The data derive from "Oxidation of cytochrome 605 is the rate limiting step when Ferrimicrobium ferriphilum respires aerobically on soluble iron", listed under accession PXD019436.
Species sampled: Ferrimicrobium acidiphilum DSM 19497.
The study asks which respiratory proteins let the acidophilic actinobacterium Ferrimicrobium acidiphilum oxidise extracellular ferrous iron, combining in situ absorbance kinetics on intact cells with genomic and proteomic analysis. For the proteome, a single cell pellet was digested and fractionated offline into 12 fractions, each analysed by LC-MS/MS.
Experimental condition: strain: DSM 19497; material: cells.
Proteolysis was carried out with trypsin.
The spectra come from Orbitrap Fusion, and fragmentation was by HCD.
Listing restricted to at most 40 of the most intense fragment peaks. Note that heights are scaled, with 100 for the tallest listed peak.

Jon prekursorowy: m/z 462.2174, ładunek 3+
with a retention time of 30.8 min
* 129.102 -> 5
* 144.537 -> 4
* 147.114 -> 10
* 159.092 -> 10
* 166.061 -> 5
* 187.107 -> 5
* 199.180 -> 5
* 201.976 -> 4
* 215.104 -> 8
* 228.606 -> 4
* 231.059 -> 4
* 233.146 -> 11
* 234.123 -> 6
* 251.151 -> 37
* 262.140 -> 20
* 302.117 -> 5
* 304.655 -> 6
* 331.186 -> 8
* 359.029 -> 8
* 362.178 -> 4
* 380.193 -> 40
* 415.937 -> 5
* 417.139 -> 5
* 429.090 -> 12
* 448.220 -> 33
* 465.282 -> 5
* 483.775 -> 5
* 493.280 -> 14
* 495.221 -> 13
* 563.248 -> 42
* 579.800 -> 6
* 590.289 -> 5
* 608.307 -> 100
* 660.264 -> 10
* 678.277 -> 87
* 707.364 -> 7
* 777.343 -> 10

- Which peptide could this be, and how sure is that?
  LHEIDVDDWDK
ID confidence: high, 99%

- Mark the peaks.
  147.114 y1, 262.140 y2, 448.220 y3, 563.248 y4, 678.277 y5, 777.343 y6, 251.151 b2, 380.193 b3, 493.280 b4, 608.307 b5, 304.655 b5++, 707.364 b6, 129.102 y1-H2O, 660.264 y5-H2O, 362.178 b3-H2O, 590.289 b5-H2O, 465.282 a4, 187.107 int(DV-CO), 215.104 int(DV), 231.059 int(DD), 302.117 int(DW), 417.139 int(DDW), 495.221 int(HEID), 159.092 immonium W